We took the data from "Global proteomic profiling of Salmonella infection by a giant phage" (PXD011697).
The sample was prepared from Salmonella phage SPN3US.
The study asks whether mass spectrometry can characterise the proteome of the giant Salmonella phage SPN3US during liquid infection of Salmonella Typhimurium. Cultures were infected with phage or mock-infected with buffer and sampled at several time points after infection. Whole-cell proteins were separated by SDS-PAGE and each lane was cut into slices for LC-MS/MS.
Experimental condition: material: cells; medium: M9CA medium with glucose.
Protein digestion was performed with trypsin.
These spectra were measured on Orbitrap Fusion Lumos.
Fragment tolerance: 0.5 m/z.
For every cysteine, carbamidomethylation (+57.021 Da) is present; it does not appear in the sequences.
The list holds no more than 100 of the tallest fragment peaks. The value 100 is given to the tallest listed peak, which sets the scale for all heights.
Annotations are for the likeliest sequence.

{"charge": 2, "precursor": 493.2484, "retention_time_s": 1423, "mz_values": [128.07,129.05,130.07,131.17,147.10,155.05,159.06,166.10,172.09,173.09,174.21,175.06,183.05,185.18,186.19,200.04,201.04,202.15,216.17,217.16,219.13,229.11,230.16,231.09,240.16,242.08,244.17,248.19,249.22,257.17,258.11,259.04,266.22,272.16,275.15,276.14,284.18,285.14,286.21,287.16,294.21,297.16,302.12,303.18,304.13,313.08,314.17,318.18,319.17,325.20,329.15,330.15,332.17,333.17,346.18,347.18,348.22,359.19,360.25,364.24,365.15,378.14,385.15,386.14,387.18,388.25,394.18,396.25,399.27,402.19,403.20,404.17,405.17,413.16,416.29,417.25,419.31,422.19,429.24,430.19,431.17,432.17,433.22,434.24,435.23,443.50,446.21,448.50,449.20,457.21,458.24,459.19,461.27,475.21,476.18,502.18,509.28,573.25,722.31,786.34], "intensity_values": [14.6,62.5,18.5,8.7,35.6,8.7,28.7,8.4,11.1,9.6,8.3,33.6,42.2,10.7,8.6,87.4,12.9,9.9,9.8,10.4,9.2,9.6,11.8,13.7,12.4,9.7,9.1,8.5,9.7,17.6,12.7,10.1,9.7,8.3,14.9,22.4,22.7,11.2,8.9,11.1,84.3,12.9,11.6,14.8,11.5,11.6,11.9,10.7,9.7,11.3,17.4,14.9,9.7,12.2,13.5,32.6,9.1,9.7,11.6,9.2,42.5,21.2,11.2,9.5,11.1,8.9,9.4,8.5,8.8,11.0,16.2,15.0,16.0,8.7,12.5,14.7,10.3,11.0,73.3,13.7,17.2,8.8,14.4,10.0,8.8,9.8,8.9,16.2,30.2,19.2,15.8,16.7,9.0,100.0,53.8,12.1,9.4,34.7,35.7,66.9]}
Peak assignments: 147.10 is y1 +K; 284.18 is y2 +H; 431.17 is y3 +M[+15.9949]; 502.18 is y4 +A; 573.25 is y5 +A; 365.15 is y7(2+) +GV; 786.34 is y8 +G; 200.04 is b2 +AQ; 257.17 is b3 +G; 314.17 is b4 +G; 129.05 is y1-H2O; 183.05 is b2-NH3; 240.16 is b3-NH3; 297.16 is b4-NH3; 172.09 is a2; 229.11 is a3; 413.16 is b5 or y3-H2O
Top hit: AQGGVAAM[+15.9949]HK, very high
Chemical formula: C40H68N14O13S
Monoisotopic mass: 984.4811 Da
Precursor error: +1.2 ppm
Intensity explained: 28%
Backbone bonds with an ion: 8 of 9
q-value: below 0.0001
Neutral mass: 984.482 Da
Stretches of unproven order: A1-Q2